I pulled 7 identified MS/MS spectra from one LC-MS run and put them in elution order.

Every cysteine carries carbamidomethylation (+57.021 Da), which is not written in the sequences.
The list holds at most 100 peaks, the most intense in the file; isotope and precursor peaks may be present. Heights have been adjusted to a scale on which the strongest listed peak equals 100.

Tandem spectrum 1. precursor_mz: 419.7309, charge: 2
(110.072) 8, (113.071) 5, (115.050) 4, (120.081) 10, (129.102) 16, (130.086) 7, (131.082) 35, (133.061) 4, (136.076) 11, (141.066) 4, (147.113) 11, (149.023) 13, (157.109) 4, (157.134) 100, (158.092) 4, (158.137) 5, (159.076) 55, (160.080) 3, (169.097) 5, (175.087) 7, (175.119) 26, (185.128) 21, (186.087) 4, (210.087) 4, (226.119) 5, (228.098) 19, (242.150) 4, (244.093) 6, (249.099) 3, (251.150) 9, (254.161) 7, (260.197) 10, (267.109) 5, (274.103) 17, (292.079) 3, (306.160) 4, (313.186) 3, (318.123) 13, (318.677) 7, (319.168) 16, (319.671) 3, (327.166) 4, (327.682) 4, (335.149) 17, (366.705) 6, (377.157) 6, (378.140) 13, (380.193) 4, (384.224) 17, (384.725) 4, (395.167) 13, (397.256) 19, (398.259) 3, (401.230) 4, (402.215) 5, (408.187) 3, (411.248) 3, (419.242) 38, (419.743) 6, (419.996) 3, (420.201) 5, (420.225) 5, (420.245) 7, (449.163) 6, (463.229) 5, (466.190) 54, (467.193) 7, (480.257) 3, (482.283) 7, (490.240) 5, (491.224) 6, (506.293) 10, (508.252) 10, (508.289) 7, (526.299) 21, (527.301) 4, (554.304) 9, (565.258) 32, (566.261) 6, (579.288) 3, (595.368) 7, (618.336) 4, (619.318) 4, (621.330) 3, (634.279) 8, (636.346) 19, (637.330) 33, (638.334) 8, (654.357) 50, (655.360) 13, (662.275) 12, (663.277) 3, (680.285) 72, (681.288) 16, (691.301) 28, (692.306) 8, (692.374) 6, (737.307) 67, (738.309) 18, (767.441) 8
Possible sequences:
1. DQLAHVR | highly likely
Chemical formula: C35H59N13O11; Mass error: +1.8 ppm; Explained intensity: 5%
Peak labels: 110.072 is H immonium, 157.109 is y1-H2O, 158.092 is y1-NH3, 175.119 is y1, 244.093 is b2, 411.248 is y3, 482.283 is y4, 595.368 is y5
Likely interfering peptide: ALQEHLK, 2+, precursor 419.74. Ions: 147.113 is y1, 185.128 is b2, 260.197 is y2, 313.186 is b3, 397.256 is y3, 526.299 is y4, 579.288 is b5, 654.357 is y5, 692.374 is b6, 767.441 is y6

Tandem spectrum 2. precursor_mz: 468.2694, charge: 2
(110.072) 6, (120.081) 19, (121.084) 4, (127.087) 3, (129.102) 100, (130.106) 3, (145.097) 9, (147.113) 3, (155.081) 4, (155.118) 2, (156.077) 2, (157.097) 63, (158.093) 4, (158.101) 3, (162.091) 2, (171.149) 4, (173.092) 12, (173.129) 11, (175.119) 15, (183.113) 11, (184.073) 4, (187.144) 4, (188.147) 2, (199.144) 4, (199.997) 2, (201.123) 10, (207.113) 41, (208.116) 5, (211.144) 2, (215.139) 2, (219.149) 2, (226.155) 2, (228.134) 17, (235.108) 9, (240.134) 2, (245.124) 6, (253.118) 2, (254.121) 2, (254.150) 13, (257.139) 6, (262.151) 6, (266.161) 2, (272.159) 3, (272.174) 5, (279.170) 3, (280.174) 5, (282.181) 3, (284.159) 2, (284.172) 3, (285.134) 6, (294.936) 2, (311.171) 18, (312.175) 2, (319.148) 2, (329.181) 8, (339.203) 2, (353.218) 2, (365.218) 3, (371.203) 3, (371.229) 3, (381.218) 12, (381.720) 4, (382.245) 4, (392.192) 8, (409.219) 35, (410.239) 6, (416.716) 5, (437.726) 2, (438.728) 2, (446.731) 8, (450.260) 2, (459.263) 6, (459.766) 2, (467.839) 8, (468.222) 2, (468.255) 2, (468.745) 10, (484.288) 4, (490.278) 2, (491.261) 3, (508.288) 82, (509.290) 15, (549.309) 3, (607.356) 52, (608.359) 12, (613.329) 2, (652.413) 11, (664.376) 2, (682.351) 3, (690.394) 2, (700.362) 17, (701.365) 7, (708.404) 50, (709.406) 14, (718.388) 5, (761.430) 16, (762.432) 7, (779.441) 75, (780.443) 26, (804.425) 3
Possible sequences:
1. GVATVVFSR | almost certain
Chemical formula: C42H70N12O12; Mass error: +0.7 ppm; Explained intensity: 79%
Peak labels: 120.081 is F immonium, 121.084 is F immonium M+1, 129.102 is a2, 130.106 is a2 M+1, 145.097 is internal AT-CO, 155.081 is internal AT-H2O, 157.097 is b2, 158.093 is y1-NH3, 158.101 is b2 M+1, 171.149 is internal VV-CO, 173.092 is internal AT, 173.129 is internal TV-CO, 175.119 is y1, 183.113 is internal TV-H2O, 199.144 is internal VV, 201.123 is internal TV, 207.113 is internal FS-CO, 208.116 is internal FS-CO M+1, 228.134 is b3, 235.108 is internal FS, 245.124 is y2-NH3, 254.150 is internal VAT-H2O, 262.151 is y2, 272.159 is internal VAT, 311.171 is b4-H2O, 312.175 is b4-H2O M+1, 329.181 is b4, 371.229 is internal VATV, 381.218 is y7-H2O++, 381.720 is y7-H2O++ M+1, 392.192 is y3-NH3, 409.219 is y3, 410.239 is b5-H2O, 459.263 is prec-H2O++, 459.766 is prec-H2O++ M+1, 490.278 is y4-H2O, 491.261 is y4-NH3, 508.288 is y4, 509.290 is y4 M+1, 607.356 is y5, 608.359 is y5 M+1, 690.394 is y6-H2O, 708.404 is y6, 709.406 is y6 M+1, 779.441 is y7, 780.443 is y7 M+1

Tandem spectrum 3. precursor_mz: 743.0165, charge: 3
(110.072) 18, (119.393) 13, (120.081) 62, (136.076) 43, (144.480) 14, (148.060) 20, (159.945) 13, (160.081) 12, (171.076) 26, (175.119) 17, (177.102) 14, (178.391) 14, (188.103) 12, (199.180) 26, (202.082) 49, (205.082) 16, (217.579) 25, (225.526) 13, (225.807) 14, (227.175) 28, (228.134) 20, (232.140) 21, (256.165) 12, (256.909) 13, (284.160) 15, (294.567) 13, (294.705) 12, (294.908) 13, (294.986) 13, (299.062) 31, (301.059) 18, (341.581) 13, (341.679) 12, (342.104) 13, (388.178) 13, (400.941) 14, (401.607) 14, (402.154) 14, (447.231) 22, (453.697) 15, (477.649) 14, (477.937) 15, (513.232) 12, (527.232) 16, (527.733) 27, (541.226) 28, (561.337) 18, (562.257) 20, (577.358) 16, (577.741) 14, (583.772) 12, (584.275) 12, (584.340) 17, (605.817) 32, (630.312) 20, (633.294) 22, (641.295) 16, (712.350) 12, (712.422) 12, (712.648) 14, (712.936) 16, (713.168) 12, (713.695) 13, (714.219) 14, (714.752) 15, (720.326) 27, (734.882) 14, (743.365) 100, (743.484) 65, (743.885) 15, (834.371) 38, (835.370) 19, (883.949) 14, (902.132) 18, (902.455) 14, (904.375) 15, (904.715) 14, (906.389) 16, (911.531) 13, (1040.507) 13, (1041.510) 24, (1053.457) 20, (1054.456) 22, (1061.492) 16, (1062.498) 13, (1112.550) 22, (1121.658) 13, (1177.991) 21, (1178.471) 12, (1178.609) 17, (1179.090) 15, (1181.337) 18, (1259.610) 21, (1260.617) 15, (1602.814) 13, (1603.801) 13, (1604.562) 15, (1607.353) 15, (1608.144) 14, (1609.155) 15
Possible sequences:
1. TLHGHGGDMFINLNSADSANR | almost certain
Chemical formula: C92H143N31O32S; Mass error: +1.8 ppm; Explained intensity: 21%
Peak labels: 110.072 is H immonium, 120.081 is F immonium, 175.119 is y1, 388.178 is b8++, 447.231 is y4, 453.697 is b9++, 527.232 is b10++, 562.257 is y5, 583.772 is b11++, 584.275 is b11++ M+1, 633.294 is y6, 720.326 is y7, 834.371 is y8, 835.370 is y8 M+1, 906.389 is b9, 1053.457 is b10, 1054.456 is b10 M+1, 1061.492 is y10, 1062.498 is y10 M+1

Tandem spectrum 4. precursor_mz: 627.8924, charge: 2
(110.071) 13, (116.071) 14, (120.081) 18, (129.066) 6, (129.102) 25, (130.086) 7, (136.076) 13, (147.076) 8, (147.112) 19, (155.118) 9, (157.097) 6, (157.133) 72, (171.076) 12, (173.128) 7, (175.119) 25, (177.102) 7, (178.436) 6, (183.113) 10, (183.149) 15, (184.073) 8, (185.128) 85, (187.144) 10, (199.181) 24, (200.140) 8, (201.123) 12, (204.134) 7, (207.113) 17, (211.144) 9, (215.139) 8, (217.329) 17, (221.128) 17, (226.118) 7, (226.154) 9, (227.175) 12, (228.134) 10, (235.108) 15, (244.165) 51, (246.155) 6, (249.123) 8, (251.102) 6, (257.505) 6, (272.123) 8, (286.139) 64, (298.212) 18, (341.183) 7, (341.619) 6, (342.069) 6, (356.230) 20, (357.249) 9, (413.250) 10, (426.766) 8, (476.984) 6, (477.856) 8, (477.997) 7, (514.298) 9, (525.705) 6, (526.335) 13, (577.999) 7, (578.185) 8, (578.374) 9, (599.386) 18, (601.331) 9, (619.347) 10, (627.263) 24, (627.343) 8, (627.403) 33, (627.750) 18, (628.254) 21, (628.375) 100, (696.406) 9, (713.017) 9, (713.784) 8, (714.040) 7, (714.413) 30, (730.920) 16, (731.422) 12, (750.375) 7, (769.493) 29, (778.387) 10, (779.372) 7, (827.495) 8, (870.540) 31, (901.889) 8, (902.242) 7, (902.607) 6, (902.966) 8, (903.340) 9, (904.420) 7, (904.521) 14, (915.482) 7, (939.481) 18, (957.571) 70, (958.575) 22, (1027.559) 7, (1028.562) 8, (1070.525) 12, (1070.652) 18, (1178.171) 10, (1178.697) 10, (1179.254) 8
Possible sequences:
1. ALISTGIK(gg)IPK | almost certain
Chemical formula: C57H103N15O16; Mass error: -0.4 ppm; Explained intensity: 34%
Peak labels: 129.102 is y1-H2O, 130.086 is y1-NH3, 147.112 is y1, 157.133 is a2, 185.128 is b2, 226.154 is y2-H2O, 244.165 is y2, 298.212 is b3, 357.249 is y3, 413.250 is internal GIK(gg), 426.766 is y7-H2O++, 514.298 is internal TGIK(gg), 526.335 is internal GIK(gg)I, 599.386 is y4, 769.493 is y6, 870.540 is y7, 957.571 is y8, 958.575 is y8 M+1, 1070.652 is y9

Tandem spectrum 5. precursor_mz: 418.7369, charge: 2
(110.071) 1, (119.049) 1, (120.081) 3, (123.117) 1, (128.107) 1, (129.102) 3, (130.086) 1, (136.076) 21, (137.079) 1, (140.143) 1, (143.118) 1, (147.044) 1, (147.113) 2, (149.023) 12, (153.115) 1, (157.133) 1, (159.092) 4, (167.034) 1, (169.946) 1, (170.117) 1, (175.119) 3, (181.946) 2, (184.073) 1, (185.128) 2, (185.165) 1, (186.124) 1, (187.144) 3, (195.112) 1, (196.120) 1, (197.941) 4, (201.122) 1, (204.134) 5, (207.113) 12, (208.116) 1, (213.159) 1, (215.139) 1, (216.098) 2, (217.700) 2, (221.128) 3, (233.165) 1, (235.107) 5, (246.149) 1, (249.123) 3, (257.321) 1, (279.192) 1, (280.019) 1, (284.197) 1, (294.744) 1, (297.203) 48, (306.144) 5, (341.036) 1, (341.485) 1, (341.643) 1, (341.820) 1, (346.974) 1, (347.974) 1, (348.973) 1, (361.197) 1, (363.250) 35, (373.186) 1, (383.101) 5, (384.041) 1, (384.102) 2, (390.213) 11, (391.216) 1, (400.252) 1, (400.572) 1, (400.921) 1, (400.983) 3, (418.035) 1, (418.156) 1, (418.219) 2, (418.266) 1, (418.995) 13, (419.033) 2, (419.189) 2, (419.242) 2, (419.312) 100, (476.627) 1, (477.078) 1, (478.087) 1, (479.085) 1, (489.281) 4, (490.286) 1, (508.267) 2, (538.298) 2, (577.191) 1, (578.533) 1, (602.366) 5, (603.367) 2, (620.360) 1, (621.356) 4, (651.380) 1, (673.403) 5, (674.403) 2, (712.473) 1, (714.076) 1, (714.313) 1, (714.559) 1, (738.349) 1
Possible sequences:
1. YALVWGK | almost certain
Chemical formula: C42H61N9O9; Mass error: +0.0 ppm; Explained intensity: 22%
Peak labels: 129.102 is y1-H2O, 130.086 is y1-NH3, 136.076 is Y immonium, 137.079 is Y immonium M+1, 147.113 is y1, 159.092 is W immonium, 186.124 is y2-H2O, 204.134 is y2, 207.113 is a2, 208.116 is a2 M+1, 235.107 is b2, 284.197 is internal ALV, 373.186 is y3-NH3, 390.213 is y3, 391.216 is y3 M+1, 489.281 is y4, 490.286 is y4 M+1, 602.366 is y5, 603.367 is y5 M+1, 673.403 is y6, 674.403 is y6 M+1

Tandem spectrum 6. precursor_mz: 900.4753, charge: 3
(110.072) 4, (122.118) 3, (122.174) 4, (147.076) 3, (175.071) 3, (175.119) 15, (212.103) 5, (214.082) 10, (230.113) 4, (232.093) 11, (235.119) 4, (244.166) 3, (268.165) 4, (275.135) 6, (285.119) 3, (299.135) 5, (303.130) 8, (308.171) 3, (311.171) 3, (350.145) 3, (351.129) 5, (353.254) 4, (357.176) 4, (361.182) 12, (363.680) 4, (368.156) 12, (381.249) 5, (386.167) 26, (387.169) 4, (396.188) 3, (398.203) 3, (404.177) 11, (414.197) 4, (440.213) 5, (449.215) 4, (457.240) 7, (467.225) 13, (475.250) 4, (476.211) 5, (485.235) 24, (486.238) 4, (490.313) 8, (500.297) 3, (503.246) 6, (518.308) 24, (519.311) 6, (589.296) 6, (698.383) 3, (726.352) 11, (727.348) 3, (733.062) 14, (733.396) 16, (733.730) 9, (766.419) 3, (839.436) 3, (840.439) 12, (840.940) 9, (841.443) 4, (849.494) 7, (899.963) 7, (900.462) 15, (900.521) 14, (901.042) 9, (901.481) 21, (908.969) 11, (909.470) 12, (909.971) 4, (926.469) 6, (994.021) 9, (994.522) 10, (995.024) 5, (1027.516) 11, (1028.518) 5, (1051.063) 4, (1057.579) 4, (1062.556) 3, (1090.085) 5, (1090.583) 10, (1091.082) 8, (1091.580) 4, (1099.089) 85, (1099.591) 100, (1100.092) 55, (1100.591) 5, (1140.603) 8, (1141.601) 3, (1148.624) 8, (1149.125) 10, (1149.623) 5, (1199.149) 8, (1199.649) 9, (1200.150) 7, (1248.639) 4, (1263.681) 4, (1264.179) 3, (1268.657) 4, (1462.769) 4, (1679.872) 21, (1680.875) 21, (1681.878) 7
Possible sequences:
1. SSGATVPIGIHPSNLQITSLHLDADR | almost certain
Chemical formula: C116H191N35O39; Mass error: +0.1 ppm; Explained intensity: 75%
Peak labels: 110.072 is H immonium, 147.076 is a2, 175.071 is b2, 175.119 is y1, 212.103 is internal GAT-H2O, 214.082 is b3-H2O, 230.113 is internal GAT, 232.093 is b3, 235.119 is internal HP, 268.165 is internal PIG, 275.135 is a4, 285.119 is b4-H2O, 299.135 is internal PSN, 303.130 is b4, 308.171 is internal GIH, 361.182 is y3, 363.680 is y6++, 381.249 is internal PIGI, 386.167 is b5-H2O, 387.169 is b5-H2O M+1, 404.177 is b5, 475.250 is a6, 476.211 is y4, 485.235 is b6-H2O, 486.238 is b6-H2O M+1, 503.246 is b6, 518.308 is internal PIGIH, 519.311 is internal PIGIH M+1, 589.296 is y5, 726.352 is y6, 839.436 is y7, 840.439 is y15++, 840.940 is y15++ M+1, 841.443 is y15++ M+2, 908.969 is y16++, 909.470 is y16++ M+1, 909.971 is y16++ M+2, 926.469 is y8, 994.021 is y18++, 994.522 is y18++ M+1, 995.024 is y18++ M+2, 1027.516 is y9, 1028.518 is y9 M+1, 1090.085 is y20-H2O++, 1090.583 is y20-NH3++, 1091.082 is y20-NH3++ M+1, 1091.580 is y20-NH3++ M+2, 1099.089 is y20++, 1099.591 is y20++ M+1, 1100.092 is y20++ M+2, 1100.591 is y20++ M+3, 1140.603 is y10, 1141.601 is y10 M+1, 1148.624 is y21++, 1149.125 is y21++ M+1, 1149.623 is y21++ M+2, 1199.149 is y22++, 1199.649 is y22++ M+1, 1200.150 is y22++ M+2, 1268.657 is y11, 1679.872 is y15, 1680.875 is y15 M+1, 1681.878 is y15 M+2

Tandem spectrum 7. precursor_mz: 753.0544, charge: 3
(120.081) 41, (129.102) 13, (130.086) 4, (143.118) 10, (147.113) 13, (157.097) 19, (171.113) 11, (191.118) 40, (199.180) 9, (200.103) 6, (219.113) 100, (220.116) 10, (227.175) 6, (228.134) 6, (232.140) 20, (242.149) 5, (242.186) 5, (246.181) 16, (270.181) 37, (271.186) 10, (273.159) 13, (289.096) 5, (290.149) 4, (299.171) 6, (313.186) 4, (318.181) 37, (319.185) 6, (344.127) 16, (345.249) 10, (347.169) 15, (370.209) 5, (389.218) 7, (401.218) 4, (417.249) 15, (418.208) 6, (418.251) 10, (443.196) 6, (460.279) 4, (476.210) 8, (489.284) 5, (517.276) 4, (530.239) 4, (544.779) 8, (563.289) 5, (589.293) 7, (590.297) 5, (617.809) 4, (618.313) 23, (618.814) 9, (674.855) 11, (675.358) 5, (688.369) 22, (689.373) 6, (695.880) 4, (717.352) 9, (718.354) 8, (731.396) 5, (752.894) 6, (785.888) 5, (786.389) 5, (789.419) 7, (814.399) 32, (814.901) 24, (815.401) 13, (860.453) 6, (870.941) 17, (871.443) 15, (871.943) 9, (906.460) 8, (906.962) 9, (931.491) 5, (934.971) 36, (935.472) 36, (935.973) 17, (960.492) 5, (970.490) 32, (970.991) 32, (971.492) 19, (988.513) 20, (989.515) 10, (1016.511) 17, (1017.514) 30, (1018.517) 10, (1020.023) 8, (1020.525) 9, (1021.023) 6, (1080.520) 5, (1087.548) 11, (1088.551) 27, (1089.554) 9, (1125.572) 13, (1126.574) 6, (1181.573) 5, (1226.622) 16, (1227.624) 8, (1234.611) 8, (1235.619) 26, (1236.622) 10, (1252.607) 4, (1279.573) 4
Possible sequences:
1. FAVAGALGCAITHGAATPMDVVK | almost certain
Chemical formula: C99H161N27O29S2; Mass error: +0.8 ppm; Explained intensity: 64%
Peak labels: 120.081 is F immonium, 129.102 is y1-H2O, 130.086 is y1-NH3, 143.118 is internal AV-CO, 147.113 is y1, 171.113 is internal AV, 191.118 is a2, 200.103 is internal AGA, 219.113 is b2, 220.116 is b2 M+1, 228.134 is internal VAG, 242.149 is internal AVA, 246.181 is y2, 289.096 is internal GCA, 299.171 is internal AVAG, 313.186 is internal AGAL, 318.181 is b3, 319.185 is b3 M+1, 344.127 is internal PMD, 345.249 is y3, 389.218 is b4, 443.196 is internal PMDV, 460.279 is y4, 489.284 is a6, 517.276 is b6, 563.289 is y11++, 688.369 is y6, 689.373 is y6 M+1, 785.888 is y15++, 786.389 is y15++ M+1, 789.419 is y7, 814.399 is y16++, 814.901 is y16++ M+1, 815.401 is y16++ M+2, 860.453 is y8, 870.941 is y17++, 871.443 is y17++ M+1, 871.943 is y17++ M+2, 906.460 is y18++, 906.962 is y18++ M+1, 931.491 is y9, 934.971 is y19++, 935.472 is y19++ M+1, 935.973 is y19++ M+2, 970.490 is y20++, 970.991 is y20++ M+1, 971.492 is y20++ M+2, 988.513 is y10, 989.515 is y10 M+1, 1020.023 is y21++, 1020.525 is y21++ M+1, 1021.023 is y21++ M+2, 1125.572 is y11, 1126.574 is y11 M+1, 1226.622 is y12, 1227.624 is y12 M+1

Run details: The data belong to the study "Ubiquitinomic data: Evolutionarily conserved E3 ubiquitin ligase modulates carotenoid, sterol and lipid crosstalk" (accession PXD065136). The sample analysed here came from Phaffia rhodozyma. The sample: strain: CBS 6938; material: cells; time: 12 h culture; extract: K-ε-GG ubiquitin remnant peptide enrichment. Proteolytic enzyme: trypsin. Run on Q Exactive HF-X, fragmented with HCD.